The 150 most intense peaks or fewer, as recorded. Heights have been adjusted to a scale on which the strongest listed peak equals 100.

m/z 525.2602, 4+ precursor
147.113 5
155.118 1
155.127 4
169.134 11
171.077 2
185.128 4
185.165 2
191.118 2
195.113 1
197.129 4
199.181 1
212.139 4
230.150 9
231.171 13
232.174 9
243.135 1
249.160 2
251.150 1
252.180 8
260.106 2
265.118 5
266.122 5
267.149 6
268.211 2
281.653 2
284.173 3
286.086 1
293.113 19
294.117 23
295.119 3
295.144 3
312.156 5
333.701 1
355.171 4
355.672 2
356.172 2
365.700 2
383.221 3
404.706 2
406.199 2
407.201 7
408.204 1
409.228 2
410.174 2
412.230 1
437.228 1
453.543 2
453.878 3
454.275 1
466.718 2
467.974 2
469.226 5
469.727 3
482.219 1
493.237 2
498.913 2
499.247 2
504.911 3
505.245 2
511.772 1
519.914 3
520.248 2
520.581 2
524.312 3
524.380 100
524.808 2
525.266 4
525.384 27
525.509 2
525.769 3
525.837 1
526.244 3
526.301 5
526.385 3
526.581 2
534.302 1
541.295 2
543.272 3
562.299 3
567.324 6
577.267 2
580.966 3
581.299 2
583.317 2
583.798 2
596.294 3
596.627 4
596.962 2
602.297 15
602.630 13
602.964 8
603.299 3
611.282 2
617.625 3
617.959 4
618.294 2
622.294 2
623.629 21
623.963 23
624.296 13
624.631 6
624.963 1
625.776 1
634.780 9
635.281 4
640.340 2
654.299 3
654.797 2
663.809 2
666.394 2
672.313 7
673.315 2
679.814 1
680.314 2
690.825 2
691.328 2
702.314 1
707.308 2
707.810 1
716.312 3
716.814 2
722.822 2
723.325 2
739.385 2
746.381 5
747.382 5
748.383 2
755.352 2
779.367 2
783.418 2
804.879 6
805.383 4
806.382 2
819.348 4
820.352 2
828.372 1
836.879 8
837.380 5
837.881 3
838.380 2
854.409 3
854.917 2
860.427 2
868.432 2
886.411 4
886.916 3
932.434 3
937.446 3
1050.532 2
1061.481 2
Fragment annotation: 147.113: y1 | 284.173: y2 | 412.230: y3 | 543.272: y4 | 672.313: y5 | 819.348: y6 | 410.174: y6²⁺ | 932.434: y7 | 466.718: y7²⁺ | 1061.481: y8 | 654.299: y10²⁺ | 722.822: y11²⁺ | 482.219: y11³⁺ | 779.367: y12²⁺ | 519.914: y12³⁺ | 836.879: y13²⁺ | 886.411: y14²⁺ | 623.629: y15³⁺ | 467.974: y15⁴⁺ | 230.150: b2 | 541.295: b5 | 583.798: b10²⁺ | 640.340: b11²⁺ | 267.149: y2-NH3 | 755.352: y6-CH4SO | 868.432: y7-CH4SO | 622.294: y10-CH4SO²⁺ | 690.825: y11-CH4SO²⁺ | 804.879: y13-CH4SO²⁺ | 828.372: y13-NH3²⁺ | 854.409: y14-CH4SO²⁺ | 212.139: b2-H2O | 312.156: PVD internal | 562.299: PVDLH internal | 520.248: y12³⁺ 13C | 520.581: y12³⁺ 13C2 | 623.963: y15³⁺ 13C | 624.296: y15³⁺ 13C2 | 624.631: y15³⁺ 13C3 | 654.797: y10²⁺ 13C | 673.315: y5 13C | 691.328: y11-CH4SO²⁺ 13C | 723.325: y11²⁺ 13C | 805.383: y13-CH4SO²⁺ 13C | 820.352: y6 13C | 837.380: y13²⁺ 13C | 837.881: y13²⁺ 13C2 | 838.380: y13²⁺ 13C3 | 854.917: y14-CH4SO²⁺ 13C | 886.916: y14²⁺ 13C
ID: TKPVDLHM[Oxidation]VELM[Oxidation]EMQHK (confident, 99%)
Theoretical neutral mass: 2097.0057 Da | Mass error: +2.9 ppm | Bonds covered: 14 of 16 | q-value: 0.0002 | Source protein: Chaperonin containing TCP1 subunit 6 (CCT6, Q9VXQ5) | Precursor neutral mass: 2097.012 Da | Order not fixed by the main ion series: T1-K2, M8-V9

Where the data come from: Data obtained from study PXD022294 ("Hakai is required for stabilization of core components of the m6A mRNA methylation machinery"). Organism: Drosophila melanogaster. S2R+ cells depleted by dsRNA over 6 days, MG132 for 6 h before RIPA lysis; SILAC heavy/light lysates mixed 1:1, in-gel trypsin digestion, C18 StageTips; LC-MS/MS on Q Exactive Plus, MaxQuant quantification. The sample: strain: S2R+; material: cells; silac mix: Hakai knockdown (heavy) vs lacZ control knockdown (light), forward. Digestion of the proteins employed trypsin. Note that the data were acquired on Q Exactive Plus with HCD fragmentation.